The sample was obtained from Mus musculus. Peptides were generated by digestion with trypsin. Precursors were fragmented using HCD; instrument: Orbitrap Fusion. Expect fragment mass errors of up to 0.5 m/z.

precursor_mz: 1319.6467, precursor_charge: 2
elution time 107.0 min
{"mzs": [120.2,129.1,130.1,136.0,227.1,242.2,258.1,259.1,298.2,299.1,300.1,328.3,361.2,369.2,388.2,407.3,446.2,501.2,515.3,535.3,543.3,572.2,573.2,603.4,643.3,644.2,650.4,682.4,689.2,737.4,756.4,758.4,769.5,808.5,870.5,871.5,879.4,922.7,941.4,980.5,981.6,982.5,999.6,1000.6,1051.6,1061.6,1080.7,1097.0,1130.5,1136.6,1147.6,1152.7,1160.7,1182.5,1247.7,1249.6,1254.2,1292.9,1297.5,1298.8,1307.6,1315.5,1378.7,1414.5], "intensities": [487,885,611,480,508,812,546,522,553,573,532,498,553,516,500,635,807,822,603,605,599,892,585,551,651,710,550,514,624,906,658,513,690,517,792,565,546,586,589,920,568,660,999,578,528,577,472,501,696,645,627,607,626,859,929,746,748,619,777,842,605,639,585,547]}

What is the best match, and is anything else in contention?
* FGIQSSSSPLQQMTFETSFQFLK [99%]

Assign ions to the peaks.
y2-H2O at 242.2 | y3 at 407.3 | b4 at 446.2 | b5-H2O at 515.3 | y4 at 535.3 | y5 at 682.4 | y6 at 769.5 | y7 at 870.5 | y7 isotope at 871.5 | y8 at 999.6 | y8 isotope at 1000.6 | y10 at 1247.7 | y11 at 1378.7

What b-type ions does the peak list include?
b4.

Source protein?
DNA-directed RNA polymerase I subunit RPA1 (Polr1a, O35134), residues 1657 to 1679.